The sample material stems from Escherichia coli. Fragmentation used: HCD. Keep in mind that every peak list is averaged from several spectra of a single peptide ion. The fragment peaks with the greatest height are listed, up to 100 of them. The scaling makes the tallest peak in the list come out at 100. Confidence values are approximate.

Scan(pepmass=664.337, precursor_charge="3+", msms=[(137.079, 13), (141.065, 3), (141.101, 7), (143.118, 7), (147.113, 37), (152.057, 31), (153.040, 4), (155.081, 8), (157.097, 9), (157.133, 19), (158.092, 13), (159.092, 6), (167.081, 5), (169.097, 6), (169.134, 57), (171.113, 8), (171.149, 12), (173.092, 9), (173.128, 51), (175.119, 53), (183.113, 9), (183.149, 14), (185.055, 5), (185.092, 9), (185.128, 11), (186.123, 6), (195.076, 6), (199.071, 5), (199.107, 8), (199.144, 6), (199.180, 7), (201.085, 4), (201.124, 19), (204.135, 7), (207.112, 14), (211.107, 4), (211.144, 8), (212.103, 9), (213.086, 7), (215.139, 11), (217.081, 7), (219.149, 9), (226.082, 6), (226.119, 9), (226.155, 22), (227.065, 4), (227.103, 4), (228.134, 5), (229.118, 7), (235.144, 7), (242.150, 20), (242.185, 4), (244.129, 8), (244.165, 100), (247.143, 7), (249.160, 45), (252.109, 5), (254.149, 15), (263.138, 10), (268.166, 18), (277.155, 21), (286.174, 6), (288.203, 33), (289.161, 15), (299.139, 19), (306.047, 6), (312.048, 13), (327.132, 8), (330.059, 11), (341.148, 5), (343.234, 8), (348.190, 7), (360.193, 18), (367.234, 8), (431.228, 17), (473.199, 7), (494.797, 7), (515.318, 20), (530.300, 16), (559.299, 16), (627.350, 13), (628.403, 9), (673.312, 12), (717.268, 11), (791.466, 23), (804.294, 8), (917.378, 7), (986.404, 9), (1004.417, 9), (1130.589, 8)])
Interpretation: SLKDNDEDSPVYIATVPK (0.99)
Modified residues: none; Formula: C87H139N21O32; Theoretical neutral mass: 1989.9895 Da; Cleavages seen: 10 of 17; Source protein: Transcriptional activator CadC (cadC, P23890); Location: 78-95; Species: Escherichia coli
Assigned peaks:
244.165 y2
173.128 a2
249.160 y5-H2O++
147.113 y1
791.466 y7
226.155 y2-H2O
515.318 y5
201.124 b2
268.166 internal IAT-H2O
360.193 internal PVY
673.312 b6
628.403 y6
986.404 b9-H2O
1004.417 b9
183.113 b2-H2O
343.234 y3
348.190 internal YIA
473.199 internal KDND
917.378 b8
286.174 internal IAT